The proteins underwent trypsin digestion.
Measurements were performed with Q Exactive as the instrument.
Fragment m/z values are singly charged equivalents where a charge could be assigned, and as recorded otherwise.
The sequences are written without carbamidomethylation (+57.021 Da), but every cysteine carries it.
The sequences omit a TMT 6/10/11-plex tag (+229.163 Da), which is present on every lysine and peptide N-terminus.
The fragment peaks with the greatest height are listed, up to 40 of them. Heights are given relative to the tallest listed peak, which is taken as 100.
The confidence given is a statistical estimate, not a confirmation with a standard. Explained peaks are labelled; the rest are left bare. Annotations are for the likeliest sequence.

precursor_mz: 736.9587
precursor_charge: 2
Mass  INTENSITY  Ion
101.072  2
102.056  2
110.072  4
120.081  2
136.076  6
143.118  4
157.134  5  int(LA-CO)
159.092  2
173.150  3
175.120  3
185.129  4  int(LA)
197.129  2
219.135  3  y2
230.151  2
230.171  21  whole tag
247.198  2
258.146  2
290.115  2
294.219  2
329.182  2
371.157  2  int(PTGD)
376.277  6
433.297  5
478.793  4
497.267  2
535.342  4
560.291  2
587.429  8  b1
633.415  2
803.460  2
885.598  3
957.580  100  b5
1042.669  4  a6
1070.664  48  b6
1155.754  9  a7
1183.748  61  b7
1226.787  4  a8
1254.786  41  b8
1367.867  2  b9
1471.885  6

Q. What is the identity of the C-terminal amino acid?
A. Residue: serine (S).

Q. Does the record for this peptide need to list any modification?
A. Modifications to report: none.

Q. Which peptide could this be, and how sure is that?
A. KPTGDILAIS
Confidence in the match: 99%

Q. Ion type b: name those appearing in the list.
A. b1, b5, b6, b7, b8 and b9.

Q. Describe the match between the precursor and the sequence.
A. +0.9 ppm, based on a calculated m/z of 736.9581.